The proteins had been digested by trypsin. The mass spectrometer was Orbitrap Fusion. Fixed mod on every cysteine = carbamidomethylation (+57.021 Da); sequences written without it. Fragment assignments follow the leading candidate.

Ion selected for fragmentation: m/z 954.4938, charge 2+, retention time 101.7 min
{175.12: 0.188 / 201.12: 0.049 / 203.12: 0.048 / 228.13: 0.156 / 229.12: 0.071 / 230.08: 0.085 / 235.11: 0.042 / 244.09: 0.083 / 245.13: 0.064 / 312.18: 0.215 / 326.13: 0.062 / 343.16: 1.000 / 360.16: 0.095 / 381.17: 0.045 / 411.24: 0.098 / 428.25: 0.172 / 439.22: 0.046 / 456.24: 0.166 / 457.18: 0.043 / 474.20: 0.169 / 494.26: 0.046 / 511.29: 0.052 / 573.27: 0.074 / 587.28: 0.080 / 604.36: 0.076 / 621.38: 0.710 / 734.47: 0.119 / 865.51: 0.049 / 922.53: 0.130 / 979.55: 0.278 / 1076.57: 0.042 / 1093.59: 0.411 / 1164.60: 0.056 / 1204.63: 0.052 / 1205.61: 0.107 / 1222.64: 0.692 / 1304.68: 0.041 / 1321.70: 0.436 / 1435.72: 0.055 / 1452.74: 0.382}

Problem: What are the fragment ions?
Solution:
y1 +R	175.12
y2 +H	312.18
y5 +PLV	621.38
y6 +I	734.47
y7 +M	865.51
y8 +G	922.53
y9 +G	979.55
y10 +N	1093.59
y11 +E	1222.64
y12 +V	1321.70
y13 +M	1452.74
b2 +LN	228.13
b3 +D	343.16
b4 +I	456.24
b5 +M	587.28
y5-NH3	604.36
y10-NH3	1076.57
y11-H2O	1204.63
y11-NH3	1205.61
y12-NH3	1304.68
y13-NH3	1435.72
b3-NH3	326.13
b4-NH3	439.22
a4	428.25
int. DI-CO	201.12
int. DI	229.12
int. ND	230.08
int. EN	244.09
int. IM	245.13
int. DIM	360.16
int. NDIM	474.20

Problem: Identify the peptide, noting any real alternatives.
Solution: LNDIMVENGGMIPLVHR
Certainty: 99%

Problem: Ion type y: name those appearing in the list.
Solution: y1, y2, y5, y6, y7, y8, y9, y10, y11, y12 and y13.

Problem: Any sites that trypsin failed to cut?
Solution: Zero.

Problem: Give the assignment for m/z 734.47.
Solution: The signal at m/z 734.47 is annotated y6: the last 6 residues (IPLVHR), charge 1+.

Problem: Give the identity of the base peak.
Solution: m/z 343.16 is due to b3, that is, the first 3 residues (LND), charge 1+.